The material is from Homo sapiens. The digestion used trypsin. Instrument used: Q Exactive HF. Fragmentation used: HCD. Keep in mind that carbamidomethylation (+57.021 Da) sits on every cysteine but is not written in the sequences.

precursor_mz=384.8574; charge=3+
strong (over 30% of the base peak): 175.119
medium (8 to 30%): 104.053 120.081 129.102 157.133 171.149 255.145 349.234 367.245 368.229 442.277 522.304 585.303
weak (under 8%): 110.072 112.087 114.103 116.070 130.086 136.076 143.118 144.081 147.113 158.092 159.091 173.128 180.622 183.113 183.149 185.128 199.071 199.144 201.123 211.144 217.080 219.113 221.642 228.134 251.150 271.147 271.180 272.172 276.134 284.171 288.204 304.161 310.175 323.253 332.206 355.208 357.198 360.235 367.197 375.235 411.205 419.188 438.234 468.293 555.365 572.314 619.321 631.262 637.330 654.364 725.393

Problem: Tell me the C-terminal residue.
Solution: R = arginine.

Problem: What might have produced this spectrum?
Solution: RNNMDFSIR 99%

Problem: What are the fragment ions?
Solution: [(104.053, "immonium M"), (112.087, "immonium R-NH3"), (120.081, "immonium F"), (158.092, "y1-NH3"), (175.119, "y1"), (271.180, "y2-NH3"), (288.204, "y2"), (357.198, "a3"), (375.235, "y3"), (522.304, "y4"), (619.321, "y5-H2O"), (631.262, "b5"), (637.330, "y5")]

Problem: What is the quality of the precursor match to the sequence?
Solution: Theoretical m/z = 384.8575, thus error = -0.2 ppm.